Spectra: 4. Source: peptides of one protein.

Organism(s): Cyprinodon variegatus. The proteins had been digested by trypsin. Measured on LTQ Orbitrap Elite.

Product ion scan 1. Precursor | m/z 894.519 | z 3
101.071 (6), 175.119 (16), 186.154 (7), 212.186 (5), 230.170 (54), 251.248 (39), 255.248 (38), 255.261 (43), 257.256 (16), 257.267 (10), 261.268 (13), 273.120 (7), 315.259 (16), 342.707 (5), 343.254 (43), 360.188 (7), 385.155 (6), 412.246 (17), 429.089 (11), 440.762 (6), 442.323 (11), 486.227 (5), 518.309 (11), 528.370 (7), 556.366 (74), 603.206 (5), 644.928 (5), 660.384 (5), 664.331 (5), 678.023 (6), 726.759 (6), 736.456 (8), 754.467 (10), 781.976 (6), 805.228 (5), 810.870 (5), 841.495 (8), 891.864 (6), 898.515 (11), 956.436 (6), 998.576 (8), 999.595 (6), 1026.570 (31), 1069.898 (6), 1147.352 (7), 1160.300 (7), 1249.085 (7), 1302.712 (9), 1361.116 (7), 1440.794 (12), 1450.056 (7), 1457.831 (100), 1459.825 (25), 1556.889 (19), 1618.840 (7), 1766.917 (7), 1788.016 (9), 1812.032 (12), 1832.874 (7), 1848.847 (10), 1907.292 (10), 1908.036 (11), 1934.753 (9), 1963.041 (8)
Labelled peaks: 175.12 -> y1 +R | 518.31 -> y4 +IMV | 1457.83 -> y11 | 1556.89 -> y12 +V | 343.25 -> b1 +[+229.1629]-I | 442.32 -> b2 +V | 556.37 -> b3 +N | 754.47 -> b5 +PT | 841.50 -> b6 +S | 898.52 -> b7 +G | 1026.57 -> b8 +Q | 1440.79 -> y11-NH3 | 736.46 -> b5-H2O | 315.26 -> a1 | 528.37 -> a3 | 998.58 -> a8 | 273.12 -> internal SGQ | 101.07 -> Imm-Q | 230.17 -> intact tag
Ranked matches:
1) [+229.1629]-IVNPTSGQVVPLGEK[+229.1629]GEIMVR (0.99)

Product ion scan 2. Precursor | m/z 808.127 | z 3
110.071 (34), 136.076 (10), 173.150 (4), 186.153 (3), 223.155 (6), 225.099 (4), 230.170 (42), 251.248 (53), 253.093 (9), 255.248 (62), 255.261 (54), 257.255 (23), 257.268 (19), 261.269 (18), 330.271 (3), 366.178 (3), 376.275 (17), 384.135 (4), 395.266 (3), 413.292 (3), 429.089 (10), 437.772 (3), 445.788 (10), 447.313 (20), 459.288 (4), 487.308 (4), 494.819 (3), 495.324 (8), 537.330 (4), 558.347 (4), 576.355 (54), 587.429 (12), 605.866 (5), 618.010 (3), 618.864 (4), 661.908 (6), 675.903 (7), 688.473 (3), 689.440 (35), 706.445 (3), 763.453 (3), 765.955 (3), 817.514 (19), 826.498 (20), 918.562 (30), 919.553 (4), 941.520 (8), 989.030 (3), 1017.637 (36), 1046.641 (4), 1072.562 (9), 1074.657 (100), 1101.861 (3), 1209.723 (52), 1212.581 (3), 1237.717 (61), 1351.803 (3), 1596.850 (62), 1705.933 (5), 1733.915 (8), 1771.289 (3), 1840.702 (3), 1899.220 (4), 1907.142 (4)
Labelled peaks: 376.28 -> y1 +K[+229.1629] | 447.31 -> y2 +A | 576.36 -> y3 +E | 689.44 -> y4 +I | 826.50 -> y5 +H | 941.52 -> y6 +D | 1072.56 -> y7 +M | 587.43 -> b1 +[+229.1629]-K[+229.1629] | 688.47 -> b2 +T | 817.51 -> b3 +E | 918.56 -> b4 +T | 1017.64 -> b5 +V | 1074.66 -> b6 +G | 1237.72 -> b7 +Y | 675.90 -> b8^2 +I | 1596.85 -> b10 +MD | 1733.92 -> b11 +H | 558.35 -> y3-H2O | 1209.72 -> a7 | 1705.93 -> a11 | 225.10 -> internal DH-CO | 253.09 -> internal DH | 366.18 -> internal DHI | 384.14 -> internal MDH | 110.07 -> Imm-H | 136.08 -> Imm-Y | 230.17 -> intact tag
Ranked matches:
1) [+229.1629]-K[+229.1629]TETVGYIMDHIEAK[+229.1629] (0.99)

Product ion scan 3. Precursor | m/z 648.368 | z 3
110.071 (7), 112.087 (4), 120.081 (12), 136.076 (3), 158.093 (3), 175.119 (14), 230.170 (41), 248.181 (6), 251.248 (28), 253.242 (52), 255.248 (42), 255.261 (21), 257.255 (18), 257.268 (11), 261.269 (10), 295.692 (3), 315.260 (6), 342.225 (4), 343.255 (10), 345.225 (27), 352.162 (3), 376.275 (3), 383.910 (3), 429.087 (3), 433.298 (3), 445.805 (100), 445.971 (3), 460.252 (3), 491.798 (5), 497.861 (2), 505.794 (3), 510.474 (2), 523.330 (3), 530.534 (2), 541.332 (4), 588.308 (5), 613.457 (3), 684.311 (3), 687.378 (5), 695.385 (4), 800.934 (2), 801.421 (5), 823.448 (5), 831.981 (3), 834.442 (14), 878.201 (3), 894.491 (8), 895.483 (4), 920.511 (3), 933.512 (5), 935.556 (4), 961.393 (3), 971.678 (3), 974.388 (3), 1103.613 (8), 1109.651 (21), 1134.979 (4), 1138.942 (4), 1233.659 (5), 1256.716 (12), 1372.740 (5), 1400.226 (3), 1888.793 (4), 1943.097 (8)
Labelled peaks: 175.12 -> y1 +R | 345.23 -> y3 +GI | 460.25 -> y4 +D | 588.31 -> y5 +Q | 687.38 -> y6 +V | 834.44 -> y7 +F | 933.51 -> y8 +V | 1103.61 -> y10 +AV | 800.93 -> y14^2 | 343.26 -> b1 +[+229.1629]-L | 505.79 -> b7^2 | 1109.65 -> b8 +V | 1256.72 -> b9 +F | 158.09 -> y1-NH3 | 823.45 -> b5-NH3 | 894.49 -> b6-NH3 | 315.26 -> a1 | 1943.10 -> p | 112.09 -> Imm-R-NH3 | 120.08 -> Imm-F | 230.17 -> intact tag
Ranked matches:
1) [+229.1629]-LPDREAVVFVQDGIR (0.99)

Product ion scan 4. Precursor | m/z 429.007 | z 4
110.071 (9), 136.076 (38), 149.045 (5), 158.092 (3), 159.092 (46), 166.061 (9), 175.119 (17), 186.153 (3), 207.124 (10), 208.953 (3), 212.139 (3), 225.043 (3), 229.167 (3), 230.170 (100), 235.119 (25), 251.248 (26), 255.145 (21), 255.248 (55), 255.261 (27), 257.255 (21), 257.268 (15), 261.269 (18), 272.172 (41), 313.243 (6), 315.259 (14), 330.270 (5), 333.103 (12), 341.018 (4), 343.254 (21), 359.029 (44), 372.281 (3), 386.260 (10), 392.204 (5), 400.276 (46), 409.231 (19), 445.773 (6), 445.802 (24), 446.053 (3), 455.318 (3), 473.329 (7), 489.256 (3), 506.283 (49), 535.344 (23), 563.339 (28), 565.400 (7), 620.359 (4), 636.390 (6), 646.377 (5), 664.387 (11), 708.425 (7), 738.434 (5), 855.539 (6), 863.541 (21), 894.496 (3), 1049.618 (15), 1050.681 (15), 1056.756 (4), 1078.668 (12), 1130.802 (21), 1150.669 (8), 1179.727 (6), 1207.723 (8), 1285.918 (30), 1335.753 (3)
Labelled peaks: 175.12 -> y1 +R | 272.17 -> y2 +P | 409.23 -> y3 +H | 506.28 -> y4 +P | 863.54 -> y5 +K[+229.1629] | 1049.62 -> y6 +W | 1150.67 -> y7 +T | 343.25 -> b1 +[+229.1629]-I | 400.28 -> b2 +G | 563.34 -> b3 +Y | 664.39 -> b4 +T | 1207.72 -> b6 +WK[+229.1629] | 158.09 -> y1-NH3 | 255.15 -> y2-NH3 | 392.20 -> y3-NH3 | 489.26 -> y4-NH3 | 646.38 -> b4-H2O | 315.26 -> a1 | 372.28 -> a2 | 535.34 -> a3 | 636.39 -> a4 | 1179.73 -> a6 | 207.12 -> internal PH-CO | 235.12 -> internal PH | 455.32 -> internal K[+229.1629]P | 110.07 -> Imm-H | 136.08 -> Imm-Y | 159.09 -> Imm-W | 230.17 -> intact tag
Ranked matches:
1) [+229.1629]-IGYTWK[+229.1629]PHPR (0.99)

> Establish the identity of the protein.
Medium-chain acyl-CoA ligase ACSF2, mitochondrial (A0A3Q2E2I4).

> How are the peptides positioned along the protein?
LPDREAVVFVQDGIR (83-97), IGYTWKPHPR (288-297), KTETVGYIMDHIEAK (424-438), IVNPTSGQVVPLGEKGEIMVR (439-459).

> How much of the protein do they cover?
Sequence coverage is 10% (61 of 609 residues).